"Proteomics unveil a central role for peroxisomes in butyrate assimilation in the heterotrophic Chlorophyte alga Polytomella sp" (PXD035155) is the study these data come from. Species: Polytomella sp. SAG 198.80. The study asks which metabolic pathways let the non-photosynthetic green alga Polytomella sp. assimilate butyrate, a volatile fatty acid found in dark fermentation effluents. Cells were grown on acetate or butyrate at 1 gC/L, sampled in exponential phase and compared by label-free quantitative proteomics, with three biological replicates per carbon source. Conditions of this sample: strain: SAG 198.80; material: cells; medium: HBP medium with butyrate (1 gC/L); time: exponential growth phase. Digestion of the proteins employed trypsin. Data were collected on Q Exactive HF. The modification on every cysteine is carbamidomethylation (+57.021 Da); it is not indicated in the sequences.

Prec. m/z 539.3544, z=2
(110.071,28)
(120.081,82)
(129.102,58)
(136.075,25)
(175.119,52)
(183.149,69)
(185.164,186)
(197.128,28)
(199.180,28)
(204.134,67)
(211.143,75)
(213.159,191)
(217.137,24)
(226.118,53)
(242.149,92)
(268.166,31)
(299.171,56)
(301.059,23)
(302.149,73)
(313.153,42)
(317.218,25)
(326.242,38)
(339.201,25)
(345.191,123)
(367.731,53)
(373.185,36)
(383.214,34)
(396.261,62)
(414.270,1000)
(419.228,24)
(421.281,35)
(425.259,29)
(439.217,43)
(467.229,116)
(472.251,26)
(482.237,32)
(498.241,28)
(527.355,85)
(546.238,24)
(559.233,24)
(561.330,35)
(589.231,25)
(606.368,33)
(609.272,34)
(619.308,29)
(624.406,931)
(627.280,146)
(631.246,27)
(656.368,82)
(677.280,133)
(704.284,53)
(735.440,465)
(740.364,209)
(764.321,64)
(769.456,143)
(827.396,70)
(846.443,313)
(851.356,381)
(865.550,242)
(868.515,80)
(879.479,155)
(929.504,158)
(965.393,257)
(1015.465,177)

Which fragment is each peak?
204.13 = y2, 317.22 = y3, 414.27 = y4, 527.36 = y5, 624.41 = y6, 865.55 = y8, 213.16 = b2, 326.24 = b3, 129.10 = y1-H2O, 396.26 = y4-H2O, 735.44 = y7-NH3, 185.16 = a2, 183.15 = PL-CO internal, 211.14 = PL internal, 226.12 = QP internal, 242.15 = LQ internal, 268.17 = PLG internal, 339.20 = LQP internal, 421.28 = PLPL internal

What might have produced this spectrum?
VLLQPLPLGK
Match confidence: 0.99
Next best: nothing close

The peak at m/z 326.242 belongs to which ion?
Ion: b3. m/z: 326.242. Corresponds to the first 3 residues (VLL), charge 1+.

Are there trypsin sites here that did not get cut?
No.

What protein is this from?
Uncharacterized protein (PPAR00522_LOCUS154, A0A7S0YD06, Polytomella parva), residues 80 to 89.